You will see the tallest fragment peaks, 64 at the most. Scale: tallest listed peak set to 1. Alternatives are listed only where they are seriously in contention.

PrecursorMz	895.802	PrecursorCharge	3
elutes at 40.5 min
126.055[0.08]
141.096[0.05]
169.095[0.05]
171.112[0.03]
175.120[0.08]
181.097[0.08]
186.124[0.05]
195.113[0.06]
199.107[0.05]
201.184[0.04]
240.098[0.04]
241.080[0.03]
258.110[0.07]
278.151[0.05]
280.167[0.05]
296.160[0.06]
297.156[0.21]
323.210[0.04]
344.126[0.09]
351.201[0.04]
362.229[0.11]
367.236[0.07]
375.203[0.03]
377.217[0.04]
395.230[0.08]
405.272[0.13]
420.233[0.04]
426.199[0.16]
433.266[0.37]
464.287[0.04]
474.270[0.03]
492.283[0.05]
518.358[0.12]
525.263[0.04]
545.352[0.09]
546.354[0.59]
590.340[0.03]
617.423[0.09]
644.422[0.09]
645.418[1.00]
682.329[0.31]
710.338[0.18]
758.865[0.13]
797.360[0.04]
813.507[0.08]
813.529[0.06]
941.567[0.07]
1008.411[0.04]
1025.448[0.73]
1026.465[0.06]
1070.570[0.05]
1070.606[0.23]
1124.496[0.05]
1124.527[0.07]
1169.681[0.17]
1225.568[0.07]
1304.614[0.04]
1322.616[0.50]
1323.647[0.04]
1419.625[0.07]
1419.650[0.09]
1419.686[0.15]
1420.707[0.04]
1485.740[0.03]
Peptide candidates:
1. [iTRAQ8plex]-GAIVPAQEVPPPTVPMDYSWAR (prob. 0.99)
PTMs: an iTRAQ 8-plex tag on the N-terminus | Elemental formula: C116[13C]7H189N30[15N]O34S | Calculated mass: 2684.3939 Da | Intensity explained: 83% | Bonds covered: 16 of 21 | Source protein: ATP-citrate synthase (Acly, Q91V92) | Protein positions: 798-819 | Species: Mus musculus | Order taken from the database: P5-A6, P15-M16, Y18-A21
Matched peaks: y1 175.12 | y5 682.33 | y6 797.36 | y8 1025.45 | y9 1124.53 | y10 1225.57 | y11 1322.62 | y12 1419.69 | y12 2+ 710.34 | y13 2+ 758.87 | b1 362.23 | b2 433.27 | b3 546.35 | b4 645.42 | b6 813.51 | b7 941.57 | b8 1070.61 | b9 1169.68 | y8-NH3 1008.41 | y11-H2O 1304.61 | a2 405.27 | a3 518.36 | a4 617.42 | internal PA 169.10 | internal PT-CO 171.11 | internal PT-H2O 181.10 | internal PP 195.11 | internal PT 199.11 | internal QE-H2O 240.10 | internal QE 258.11 | internal PPT-H2O 278.15 | internal PPT 296.16 | internal PAQ 297.16 | internal PMD 344.13 | internal PPTV 395.23 | internal PAQE 426.20 | internal PPPTV 492.28 | internal PAQEV 525.26

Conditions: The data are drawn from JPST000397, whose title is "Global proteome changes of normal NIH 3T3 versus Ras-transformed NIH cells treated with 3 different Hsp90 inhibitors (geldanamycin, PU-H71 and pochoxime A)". Sample from Mus musculus. Conditions of this sample: material: cultured fibroblast cells; time: 24 h treatment; medium: DMEM with 10% fetal bovine serum; mixed in run: normal NIH-3T3 and Ras-transformed NIH-3T3 cells treated with vehicle (DMSO), geldanamycin, PU-H71 or pochoxime A. The proteins underwent trypsin digestion. Data were collected on TripleTOF 5600.